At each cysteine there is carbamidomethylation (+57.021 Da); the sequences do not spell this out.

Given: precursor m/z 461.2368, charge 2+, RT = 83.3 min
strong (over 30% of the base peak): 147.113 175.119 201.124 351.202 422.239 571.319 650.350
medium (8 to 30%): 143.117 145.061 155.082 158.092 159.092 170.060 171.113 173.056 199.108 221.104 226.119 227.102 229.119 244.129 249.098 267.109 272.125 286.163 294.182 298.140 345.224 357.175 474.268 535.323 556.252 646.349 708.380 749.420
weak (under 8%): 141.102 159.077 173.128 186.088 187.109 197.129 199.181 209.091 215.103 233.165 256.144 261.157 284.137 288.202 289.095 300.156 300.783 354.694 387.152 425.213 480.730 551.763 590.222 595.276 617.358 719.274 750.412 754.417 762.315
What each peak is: 145.061 [a2]; 147.113 [y1]; 173.056 [b2]; 244.129 [a3]; 272.125 [b3]; 294.182 [y2]; 300.156 [internal-DIA]; 351.202 [y3]; 357.175 [internal-DIAG]; 387.152 [b4]; 422.239 [y4]; 535.323 [y5]; 650.350 [y6]; 749.420 [y7]
Call: DGVDIAGFK (prob. 0.99)
Formula: C41H64N10O14
Monoisotopic mass: 920.4603 Da
Error: -1.4 ppm
Order taken from the database: D1-G2

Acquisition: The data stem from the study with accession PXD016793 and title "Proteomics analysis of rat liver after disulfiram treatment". Sample origin: Rattus norvegicus. The study asks how long-term dietary disulfiram changes the liver proteome in relation to its anti-obesity effects. Male Sprague-Dawley rats were fed standard diet alone or supplemented with a low or high dose of disulfiram for 12 weeks (8 per group). Livers were analysed by label-free proteomics. Proteins were digested with trypsin. Spectra were recorded on Q Exactive using HCD fragmentation.